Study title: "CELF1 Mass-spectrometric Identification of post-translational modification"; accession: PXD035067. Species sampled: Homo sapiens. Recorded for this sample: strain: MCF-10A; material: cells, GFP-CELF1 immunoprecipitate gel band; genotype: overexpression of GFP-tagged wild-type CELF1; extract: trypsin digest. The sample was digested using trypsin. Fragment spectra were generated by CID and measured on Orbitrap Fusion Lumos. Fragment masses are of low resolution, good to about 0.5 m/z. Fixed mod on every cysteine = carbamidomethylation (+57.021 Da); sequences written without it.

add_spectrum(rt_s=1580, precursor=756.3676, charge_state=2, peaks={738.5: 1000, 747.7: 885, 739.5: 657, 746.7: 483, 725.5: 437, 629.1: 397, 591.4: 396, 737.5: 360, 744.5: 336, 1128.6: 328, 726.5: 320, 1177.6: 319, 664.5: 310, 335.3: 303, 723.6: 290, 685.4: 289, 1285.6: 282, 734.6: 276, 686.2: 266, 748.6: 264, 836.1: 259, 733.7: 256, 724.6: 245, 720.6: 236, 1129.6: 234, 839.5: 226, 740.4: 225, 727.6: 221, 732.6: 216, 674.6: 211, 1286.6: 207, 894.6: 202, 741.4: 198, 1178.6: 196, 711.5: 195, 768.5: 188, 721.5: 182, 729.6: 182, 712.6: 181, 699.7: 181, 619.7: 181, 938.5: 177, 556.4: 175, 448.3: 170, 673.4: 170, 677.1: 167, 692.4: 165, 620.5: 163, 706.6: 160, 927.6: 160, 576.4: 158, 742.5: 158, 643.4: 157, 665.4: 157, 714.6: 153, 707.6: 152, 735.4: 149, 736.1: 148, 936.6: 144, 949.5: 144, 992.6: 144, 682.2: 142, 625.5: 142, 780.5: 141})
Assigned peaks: 335.3 is y3, 448.3 is y4, 576.4 is y5, 723.6 is y6, 780.5 is y7, 894.6 is y8, 1128.6 is y10, 629.1 is y11(2+), 685.4 is y12(2+), 732.6 is b7, 936.6 is b9, 1177.6 is b11, 747.7 is parent-H2O(2+), 1129.6 is y10 iso1, 1178.6 is b11 iso1
Hits:
1. AAIQSM[Oxidation]NGFQIGMK - confident, 99%
PTMs: oxidation on M6
Chemical formula: C64H106N18O20S2
Calculated mass: 1510.7272 Da
Explained intensity: 26%
Bonds covered: 9 of 13
From protein: CUGBP Elav-like family member 1 (CELF1, Q92879)
Neutral mass: 1510.721 Da
Stretches of unproven order: S5-M6, G12-K14